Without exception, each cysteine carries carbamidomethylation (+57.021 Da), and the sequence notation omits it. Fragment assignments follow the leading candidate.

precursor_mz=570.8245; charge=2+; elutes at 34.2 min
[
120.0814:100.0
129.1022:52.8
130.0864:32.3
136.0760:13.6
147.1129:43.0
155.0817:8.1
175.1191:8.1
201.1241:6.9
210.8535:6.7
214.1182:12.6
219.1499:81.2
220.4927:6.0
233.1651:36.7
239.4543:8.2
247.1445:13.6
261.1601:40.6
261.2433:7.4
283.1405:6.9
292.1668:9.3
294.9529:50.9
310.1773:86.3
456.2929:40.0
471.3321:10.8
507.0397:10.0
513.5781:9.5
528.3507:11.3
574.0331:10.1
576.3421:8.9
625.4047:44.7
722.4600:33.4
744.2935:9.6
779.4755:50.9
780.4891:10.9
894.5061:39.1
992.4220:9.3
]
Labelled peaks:
147.1129 → y1+
471.3321 → y4+
528.3507 → y5+
625.4047 → y6+
722.4600 → y7+
779.4755 → y8+
894.5061 → y9+
247.1445 → b2+
129.1022 → y1-H2O+
130.0864 → y1-NH3+
219.1499 → a2+
155.0817 → int GP
120.0814 → immonium F
Possible sequences:
1) FVDGPPGPVKK (confidence 99%)
Mods: none
Formula: C54H85N13O14
Intensity explained: 56%
Source protein: Rac GTPase-activating protein 1 (RACGAP1, Q9H0H5)
Position in protein: 190-200
Taxon: Homo sapiens
Observed mass: 1139.634 Da
Residues whose order the peaks leave open: F1-V2, P8-K10

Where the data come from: The sample is from Homo sapiens. Which fragmentation method? HCD.